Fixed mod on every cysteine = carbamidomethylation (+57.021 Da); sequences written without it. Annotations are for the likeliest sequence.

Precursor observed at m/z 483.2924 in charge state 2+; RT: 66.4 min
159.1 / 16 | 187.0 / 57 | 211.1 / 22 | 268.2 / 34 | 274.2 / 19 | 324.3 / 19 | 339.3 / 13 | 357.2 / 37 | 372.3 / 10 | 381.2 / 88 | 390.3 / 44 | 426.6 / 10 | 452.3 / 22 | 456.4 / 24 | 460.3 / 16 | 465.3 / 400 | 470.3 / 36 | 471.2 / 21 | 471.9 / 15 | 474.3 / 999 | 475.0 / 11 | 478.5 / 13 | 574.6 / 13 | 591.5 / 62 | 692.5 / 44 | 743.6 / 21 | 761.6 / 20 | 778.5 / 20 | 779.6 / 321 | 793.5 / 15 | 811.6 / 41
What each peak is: 268.2 = y2 +IK[Label:13C(6)15N(2)], 381.2 = y3 +L, 591.5 = y5 +IP, 692.5 = y6 +T, 779.6 = y7 +S, 390.3 = y7²⁺, 187.0 = b2 +GE, 811.6 = b8, 761.6 = y7-H2O, 357.2 = b4-H2O, 470.3 = b5-H2O, 474.3 = precursor-H2O²⁺
Peptide candidates:
  GESTIPLIK[Label:13C(6)15N(2)] - near certain, 99%
Molecular formula: C37[13C]6H76N8[15N]2O14
Monoisotopic mass: 964.5684 Da
Error: +1.9 ppm
Explained intensity: 72%
Protein match: Transaldolase (NWMN_1672, A0A0H3K955)
Residues: 98-106
Protein's organism: Staphylococcus aureus

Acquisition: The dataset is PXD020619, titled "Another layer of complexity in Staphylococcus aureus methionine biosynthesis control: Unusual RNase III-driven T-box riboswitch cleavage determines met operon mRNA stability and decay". The sample analysed here came from Staphylococcus aureus subsp. aureus str. Newman. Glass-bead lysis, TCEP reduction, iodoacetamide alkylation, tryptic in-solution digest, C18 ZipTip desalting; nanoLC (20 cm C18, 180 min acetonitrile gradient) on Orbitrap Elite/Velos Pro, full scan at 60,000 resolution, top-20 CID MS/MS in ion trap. Proteins were proteolysed with trypsin. Which fragmentation method? CID. Fragment masses are of low resolution, good to about 0.5 m/z.